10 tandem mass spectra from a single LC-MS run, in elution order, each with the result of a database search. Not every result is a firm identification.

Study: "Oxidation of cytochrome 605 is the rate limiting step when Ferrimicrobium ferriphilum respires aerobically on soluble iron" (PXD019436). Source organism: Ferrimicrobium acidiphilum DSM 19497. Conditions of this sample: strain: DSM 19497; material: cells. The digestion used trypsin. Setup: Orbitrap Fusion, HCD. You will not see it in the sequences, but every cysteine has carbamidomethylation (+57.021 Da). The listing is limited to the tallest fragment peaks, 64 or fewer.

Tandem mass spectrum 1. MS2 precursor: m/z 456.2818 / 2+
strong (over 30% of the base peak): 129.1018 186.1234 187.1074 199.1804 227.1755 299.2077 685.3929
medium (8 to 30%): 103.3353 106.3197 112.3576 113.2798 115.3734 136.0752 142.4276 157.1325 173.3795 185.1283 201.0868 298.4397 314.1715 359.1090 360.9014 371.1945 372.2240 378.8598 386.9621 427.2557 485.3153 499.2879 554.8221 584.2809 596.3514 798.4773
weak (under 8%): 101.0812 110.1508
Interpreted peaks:
y2 187.1074
y4 372.2240
y5 485.3153
y7 685.3929
y8 798.4773
b2 227.1755
b4 427.2557
y6-H2O 596.3514
a2 199.1804
int(LA-CO) 157.1325
int(LA) 185.1283
int(GK) 186.1234
int(AE) 201.0868
int(LGK) 299.2077
int(LAE) 314.1715
int(AELG) 371.1945
Best candidate: ILAELGKPA
Match confidence: very strong
Not ruled out: none
Error: +0.3 ppm; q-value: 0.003

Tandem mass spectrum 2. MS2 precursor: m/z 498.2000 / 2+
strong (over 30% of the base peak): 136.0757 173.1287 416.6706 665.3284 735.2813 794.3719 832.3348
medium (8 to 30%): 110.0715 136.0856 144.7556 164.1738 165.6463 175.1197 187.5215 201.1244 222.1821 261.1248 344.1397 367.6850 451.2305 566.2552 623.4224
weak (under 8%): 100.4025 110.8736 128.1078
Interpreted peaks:
y3 344.1397
y6 735.2813
y7 832.3348
y7²⁺ 416.6706
b2 261.1248
Imm-H 110.0715
Imm-Y 136.0757
Best candidate: YPDEFHGM
Match confidence: weak
Not ruled out: none

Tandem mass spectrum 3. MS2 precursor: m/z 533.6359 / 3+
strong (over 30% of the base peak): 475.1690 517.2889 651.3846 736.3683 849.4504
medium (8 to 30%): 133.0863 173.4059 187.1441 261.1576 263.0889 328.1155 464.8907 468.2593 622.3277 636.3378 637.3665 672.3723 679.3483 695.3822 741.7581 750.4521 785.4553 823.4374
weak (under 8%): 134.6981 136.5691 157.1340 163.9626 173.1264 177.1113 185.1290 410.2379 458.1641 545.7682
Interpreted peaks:
y6 622.3277
y7 679.3483
y8 736.3683
y9 849.4504
y15²⁺ 672.3723
b2 185.1290
b8 651.3846
b9 750.4521
y9-CH4SO 785.4553
a2 157.1340
Best candidate: IAAPVAAGVLGGSM(ox)LGAK
Match confidence: strong
Not ruled out: none
Error: -0.2 ppm; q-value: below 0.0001

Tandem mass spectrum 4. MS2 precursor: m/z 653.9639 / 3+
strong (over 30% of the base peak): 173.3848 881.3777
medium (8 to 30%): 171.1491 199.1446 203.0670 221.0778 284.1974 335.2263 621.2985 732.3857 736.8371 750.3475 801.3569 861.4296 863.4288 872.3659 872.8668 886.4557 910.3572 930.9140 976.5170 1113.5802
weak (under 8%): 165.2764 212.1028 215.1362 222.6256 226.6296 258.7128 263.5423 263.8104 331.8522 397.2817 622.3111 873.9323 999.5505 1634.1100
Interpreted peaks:
y5 621.2985
y6 750.3475
y7 863.4288
y8 976.5170
y9 1113.5802
y12²⁺ 736.8371
y13²⁺ 801.3569
y14²⁺ 881.3777
y15²⁺ 930.9140
b2 199.1446
y14-H2O²⁺ 872.3659
y14-NH3²⁺ 872.8668
a2 171.1491
int(SD) 203.0670
Best candidate: VVCEDDEHLLELMSDR
Match confidence: very strong
Not ruled out: none
Error: -0.8 ppm; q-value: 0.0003

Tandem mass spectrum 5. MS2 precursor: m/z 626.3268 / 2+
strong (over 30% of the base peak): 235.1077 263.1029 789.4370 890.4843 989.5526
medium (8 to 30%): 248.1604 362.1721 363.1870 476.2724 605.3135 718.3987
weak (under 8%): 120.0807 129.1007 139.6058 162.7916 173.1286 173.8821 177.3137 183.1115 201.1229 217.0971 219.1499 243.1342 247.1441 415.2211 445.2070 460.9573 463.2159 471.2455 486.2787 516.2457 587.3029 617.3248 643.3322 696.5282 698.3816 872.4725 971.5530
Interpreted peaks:
y2 248.1604
y3 363.1870
y4 476.2724
y5 605.3135
y6 718.3987
y7 789.4370
y8 890.4843
y9 989.5526
b2 263.1029
b3 362.1721
b4 463.2159
y1-H2O 129.1007
y5-H2O 587.3029
y8-H2O 872.4725
y9-H2O²⁺ 486.2787
b4-H2O 445.2070
b5-H2O 516.2457
a2 235.1077
precursor-H2O²⁺ 617.3248
int(VT-CO) 173.1286
int(VT-H2O) 183.1115
int(VT) 201.1229
int(FV-CO) 219.1499
int(LQ(deam)) 243.1342
int(FV) 247.1441
int(TALQ(deam)) 415.2211
int(LQ(deam)LD) 471.2455
Imm-F 120.0807
Best candidate: DFVTALQ(deam)LDTK
Match confidence: very strong
Not ruled out: none
Error: -0.3 ppm; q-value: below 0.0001

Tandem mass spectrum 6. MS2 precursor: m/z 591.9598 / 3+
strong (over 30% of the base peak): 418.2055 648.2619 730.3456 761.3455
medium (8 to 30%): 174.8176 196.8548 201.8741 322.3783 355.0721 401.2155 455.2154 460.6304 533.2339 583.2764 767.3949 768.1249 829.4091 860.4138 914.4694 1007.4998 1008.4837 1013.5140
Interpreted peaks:
y4 418.2055
y5 533.2339
y6 648.2619
y7 761.3455
y8 860.4138
b7 767.3949
b8 914.4694
int(PDQ(deam)L) 455.2154
int(PDQ(deam)LQ) 583.2764
int(PDQ(deam)LQF) 730.3456
Best candidate: LAPDQ(deam)LQFVIDDAGDR
Match confidence: weak
Not ruled out: LAPDQLQ(deam)FVIDDAGDR (weak)

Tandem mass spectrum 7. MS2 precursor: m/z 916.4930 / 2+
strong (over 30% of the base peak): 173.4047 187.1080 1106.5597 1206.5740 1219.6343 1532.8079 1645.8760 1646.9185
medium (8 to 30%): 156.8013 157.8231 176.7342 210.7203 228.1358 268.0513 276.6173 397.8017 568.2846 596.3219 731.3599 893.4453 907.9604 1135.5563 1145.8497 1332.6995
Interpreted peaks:
y2 187.1080
b2 228.1358
b10 1106.5597
b11 1219.6343
b12 1332.6995
b14 1532.8079
b15 1645.8760
Best candidate: LNVPSEHLSEIIEALPA
Match confidence: strong
Not ruled out: none
Error: -0.7 ppm; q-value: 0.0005

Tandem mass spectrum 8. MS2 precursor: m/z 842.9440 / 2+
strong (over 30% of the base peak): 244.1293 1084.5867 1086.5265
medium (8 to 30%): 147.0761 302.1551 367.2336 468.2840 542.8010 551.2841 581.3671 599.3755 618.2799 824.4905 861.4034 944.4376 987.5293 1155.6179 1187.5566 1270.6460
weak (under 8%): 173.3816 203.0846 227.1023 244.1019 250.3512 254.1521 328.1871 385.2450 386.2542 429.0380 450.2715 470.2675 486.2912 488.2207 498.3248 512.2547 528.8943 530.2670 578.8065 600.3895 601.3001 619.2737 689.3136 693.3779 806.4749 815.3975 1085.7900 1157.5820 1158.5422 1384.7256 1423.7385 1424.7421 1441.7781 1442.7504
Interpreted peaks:
y1 147.0761
y2 244.1293
y7 861.4034
y10 1086.5265
y11 1187.5566
b4 385.2450
b5 498.3248
b6 599.3755
b9 824.4905
b14 1441.7781
y2-NH3 227.1023
b3-H2O 254.1521
b4-H2O 367.2336
b6-H2O 581.3671
b9-H2O 806.4749
b14-H2O 1423.7385
int(PGAPLD) 551.2841
int(PLDYE) 618.2799
b14-H2O M+1 1424.7421
Best candidate: AISLLTPGAPLDYEPQ
Match confidence: strong
Not ruled out: none
Error: +0.9 ppm; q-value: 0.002

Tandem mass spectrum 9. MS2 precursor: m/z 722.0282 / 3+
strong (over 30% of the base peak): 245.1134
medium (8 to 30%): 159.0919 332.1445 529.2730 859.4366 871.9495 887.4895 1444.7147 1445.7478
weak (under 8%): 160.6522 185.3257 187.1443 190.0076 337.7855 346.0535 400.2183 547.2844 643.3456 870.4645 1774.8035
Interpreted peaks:
y2 245.1134
y3 332.1445
b4 400.2183
b5 547.2844
b9 887.4895
b14 1444.7147
b5-H2O 529.2730
b6-NH3 643.3456
b9-NH3 870.4645
a2 187.1443
Imm-W 159.0919
Best candidate: TLNAFLGGLWQDGALFGASPE
Match confidence: strong
Not ruled out: none
Error: -0.4 ppm; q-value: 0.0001

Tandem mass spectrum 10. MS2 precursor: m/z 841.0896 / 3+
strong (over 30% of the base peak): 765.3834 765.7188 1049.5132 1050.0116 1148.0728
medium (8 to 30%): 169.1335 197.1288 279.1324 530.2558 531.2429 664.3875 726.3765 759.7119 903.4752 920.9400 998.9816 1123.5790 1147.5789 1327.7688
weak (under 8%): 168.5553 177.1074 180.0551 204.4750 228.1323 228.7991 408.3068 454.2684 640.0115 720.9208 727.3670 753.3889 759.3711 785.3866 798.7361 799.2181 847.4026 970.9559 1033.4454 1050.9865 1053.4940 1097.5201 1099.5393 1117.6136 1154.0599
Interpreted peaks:
y5 530.2558
y7 726.3765
y16²⁺ 847.4026
y17²⁺ 920.9400
y19²⁺ 998.9816
y20²⁺ 1049.5132
y22²⁺ 1147.5789
y22³⁺ 765.3834
b3 228.1323
int(PVTGV) 454.2684
y22³⁺ M+1 765.7188
y20²⁺ M+1 1050.0116
y22²⁺ M+1 1148.0728
Best candidate: AGVPVTGVFTSLLGDDHQ(deam)PVPNDGK
Match confidence: moderate
Not ruled out: none